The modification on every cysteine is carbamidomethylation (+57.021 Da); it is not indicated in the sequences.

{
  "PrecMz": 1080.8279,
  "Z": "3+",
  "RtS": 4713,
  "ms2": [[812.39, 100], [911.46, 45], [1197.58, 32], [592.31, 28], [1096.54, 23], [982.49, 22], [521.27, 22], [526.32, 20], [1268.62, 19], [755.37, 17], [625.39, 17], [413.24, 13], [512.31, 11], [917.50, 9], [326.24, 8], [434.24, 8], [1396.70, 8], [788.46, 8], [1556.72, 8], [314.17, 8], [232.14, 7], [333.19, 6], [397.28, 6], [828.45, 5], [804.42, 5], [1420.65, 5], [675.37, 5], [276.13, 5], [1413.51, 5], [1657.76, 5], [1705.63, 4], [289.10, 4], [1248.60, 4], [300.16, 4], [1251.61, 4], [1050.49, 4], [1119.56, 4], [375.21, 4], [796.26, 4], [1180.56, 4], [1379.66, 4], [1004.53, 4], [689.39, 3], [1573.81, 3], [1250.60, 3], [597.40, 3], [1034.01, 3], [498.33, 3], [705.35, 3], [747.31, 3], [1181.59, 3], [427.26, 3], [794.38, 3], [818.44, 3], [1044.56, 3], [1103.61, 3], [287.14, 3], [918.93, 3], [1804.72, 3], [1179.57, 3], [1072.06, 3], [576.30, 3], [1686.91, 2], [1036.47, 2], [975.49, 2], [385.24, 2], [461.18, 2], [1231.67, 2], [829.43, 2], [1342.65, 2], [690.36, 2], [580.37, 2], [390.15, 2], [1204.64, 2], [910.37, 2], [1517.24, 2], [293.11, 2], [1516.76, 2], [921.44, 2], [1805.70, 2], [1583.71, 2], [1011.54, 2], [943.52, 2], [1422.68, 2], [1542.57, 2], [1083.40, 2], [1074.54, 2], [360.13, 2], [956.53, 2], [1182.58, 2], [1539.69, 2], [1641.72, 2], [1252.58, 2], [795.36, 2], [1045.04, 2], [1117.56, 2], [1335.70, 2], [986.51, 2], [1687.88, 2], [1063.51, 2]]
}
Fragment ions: y2 +GR 232.14 | y3 +T 333.19 | y4 +T 434.24 | y5 +S 521.27 | y6 +A 592.31 | y7 +Y 755.37 | y8 +G 812.39 | y9 +V 911.46 | y10 +A 982.49 | y11 +N 1096.54 | y12 +T 1197.58 | y13 +A 1268.62 | y15 +CQ 1556.72 | y16 +T 1657.76 | b3 +LVI 326.24 | b4 +A 397.28 | b5 +E 526.32 | b6 +V 625.39 | b7 +Y 788.46 | b8 +E 917.50 | b9 +S 1004.53 | b10 +D 1119.56 | b11 +E 1248.60 | b13 +GD 1420.65 | b14 +Y 1583.71 | y8-H2O 794.38 | y8-NH3 795.36 | y12-H2O 1179.57 | y12-NH3 1180.56 | y13-H2O 1250.60 | y14-NH3 1379.66 | y15-NH3 1539.69 | a5 498.33 | a6 597.40 | int. ATN 287.14 | int. CQ 289.10 | int. YE 293.11 | int. AEV 300.16 | int. IAE 314.17 | int. CQA 360.13 | int. TCQ 390.15 | int. VIAE 413.24 | int. TCQA 461.18 | y13-H2O+i 1251.61
ID: LVIAEVYESDEGDYTCQATNAVGYASTTGR, probability 99%
Modifications: only the fixed ones; Molecular formula: C137H210N36O53S; Calculated monoisotopic mass: 3239.4565 Da; Mass error: +1.7 ppm; Bonds covered: 24 of 29; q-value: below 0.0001; Measured neutral mass: 3239.462 Da; Residues the ladder does not order: L1-I3, G12-D13, C16-Q17, G29-R30

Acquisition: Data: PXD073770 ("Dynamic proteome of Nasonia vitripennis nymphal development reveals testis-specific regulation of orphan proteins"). Organism of origin: Nasonia vitripennis. Enzyme: trypsin. Acquired on Q Exactive HF.